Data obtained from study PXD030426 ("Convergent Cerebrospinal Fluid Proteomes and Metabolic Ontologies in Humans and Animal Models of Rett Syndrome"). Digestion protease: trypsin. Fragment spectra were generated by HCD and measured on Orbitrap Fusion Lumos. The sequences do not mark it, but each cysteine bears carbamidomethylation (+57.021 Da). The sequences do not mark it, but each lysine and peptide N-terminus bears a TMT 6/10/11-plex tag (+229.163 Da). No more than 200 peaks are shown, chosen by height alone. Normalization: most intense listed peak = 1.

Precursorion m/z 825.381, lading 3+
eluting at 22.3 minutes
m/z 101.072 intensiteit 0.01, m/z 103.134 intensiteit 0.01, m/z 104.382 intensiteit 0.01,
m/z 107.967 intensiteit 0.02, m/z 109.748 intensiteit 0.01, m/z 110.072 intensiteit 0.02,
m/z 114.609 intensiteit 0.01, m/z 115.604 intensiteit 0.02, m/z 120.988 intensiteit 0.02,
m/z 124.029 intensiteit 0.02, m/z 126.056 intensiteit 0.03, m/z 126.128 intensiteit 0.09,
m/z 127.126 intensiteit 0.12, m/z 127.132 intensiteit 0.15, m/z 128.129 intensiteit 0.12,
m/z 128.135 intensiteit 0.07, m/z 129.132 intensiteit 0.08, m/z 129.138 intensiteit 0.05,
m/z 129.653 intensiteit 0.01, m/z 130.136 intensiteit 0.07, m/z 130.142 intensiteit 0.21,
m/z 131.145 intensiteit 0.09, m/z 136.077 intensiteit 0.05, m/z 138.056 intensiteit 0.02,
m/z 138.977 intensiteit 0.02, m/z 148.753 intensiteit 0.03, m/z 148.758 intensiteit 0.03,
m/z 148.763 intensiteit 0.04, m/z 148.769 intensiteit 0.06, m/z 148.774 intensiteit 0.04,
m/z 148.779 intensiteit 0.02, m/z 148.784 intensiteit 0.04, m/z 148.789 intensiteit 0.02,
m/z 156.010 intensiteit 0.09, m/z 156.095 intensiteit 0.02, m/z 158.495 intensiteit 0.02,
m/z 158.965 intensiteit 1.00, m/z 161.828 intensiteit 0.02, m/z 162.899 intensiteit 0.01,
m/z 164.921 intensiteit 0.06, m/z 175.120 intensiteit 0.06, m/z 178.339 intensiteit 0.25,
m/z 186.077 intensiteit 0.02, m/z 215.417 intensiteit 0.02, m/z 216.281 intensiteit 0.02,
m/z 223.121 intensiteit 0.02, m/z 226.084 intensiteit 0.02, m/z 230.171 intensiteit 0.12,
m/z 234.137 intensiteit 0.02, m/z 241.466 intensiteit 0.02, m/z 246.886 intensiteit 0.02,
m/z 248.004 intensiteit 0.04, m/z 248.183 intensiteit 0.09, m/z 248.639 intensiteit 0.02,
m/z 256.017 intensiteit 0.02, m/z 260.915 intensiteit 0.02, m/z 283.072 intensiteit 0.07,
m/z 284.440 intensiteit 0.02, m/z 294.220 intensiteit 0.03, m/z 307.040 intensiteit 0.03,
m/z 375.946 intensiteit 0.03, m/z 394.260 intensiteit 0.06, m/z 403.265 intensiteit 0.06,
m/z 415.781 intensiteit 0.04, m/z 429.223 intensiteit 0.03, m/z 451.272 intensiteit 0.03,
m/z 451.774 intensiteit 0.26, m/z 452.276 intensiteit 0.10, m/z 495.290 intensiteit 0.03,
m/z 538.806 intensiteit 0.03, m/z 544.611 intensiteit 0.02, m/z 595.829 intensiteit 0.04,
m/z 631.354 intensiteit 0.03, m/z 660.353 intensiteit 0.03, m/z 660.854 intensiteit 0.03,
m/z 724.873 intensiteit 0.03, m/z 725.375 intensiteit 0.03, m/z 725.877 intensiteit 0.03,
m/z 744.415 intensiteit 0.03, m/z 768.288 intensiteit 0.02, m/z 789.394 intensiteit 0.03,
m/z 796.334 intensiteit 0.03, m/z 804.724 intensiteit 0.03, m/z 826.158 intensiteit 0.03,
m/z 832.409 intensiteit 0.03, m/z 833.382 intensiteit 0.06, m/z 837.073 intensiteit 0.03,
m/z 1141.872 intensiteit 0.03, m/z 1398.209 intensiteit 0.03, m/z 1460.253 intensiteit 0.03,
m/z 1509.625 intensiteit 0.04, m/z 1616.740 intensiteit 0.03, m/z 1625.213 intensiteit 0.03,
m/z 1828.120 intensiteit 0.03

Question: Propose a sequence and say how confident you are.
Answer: KAEN[Deamidated]SSNEEETSSEGNM[Oxidation]R
Conf.: 0.99

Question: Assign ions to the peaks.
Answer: 126.128: reporter ion | 127.126: reporter ion | 127.132: reporter ion | 128.129: reporter ion | 128.135: reporter ion | 129.132: reporter ion | 129.138: reporter ion | 130.136: reporter ion | 130.142: reporter ion | 131.145: reporter ion | 175.120: y1 | 230.171: cleaved tag | 294.220: b1^2 | 394.260: b3^2 | 429.223: y4-CH4SO | 451.774: b4^2 | 452.276: b4^2 iso1 | 495.290: b5^2 | 538.806: b6^2 | 595.829: b7^2 | 660.353: b8^2 | 660.854: b8^2 iso1 | 724.873: b9^2 | 725.375: b9^2 iso1 | 725.877: b9^2 iso2 | 789.394: b10^2 | 796.334: y7 | 833.382: y8-CH4SO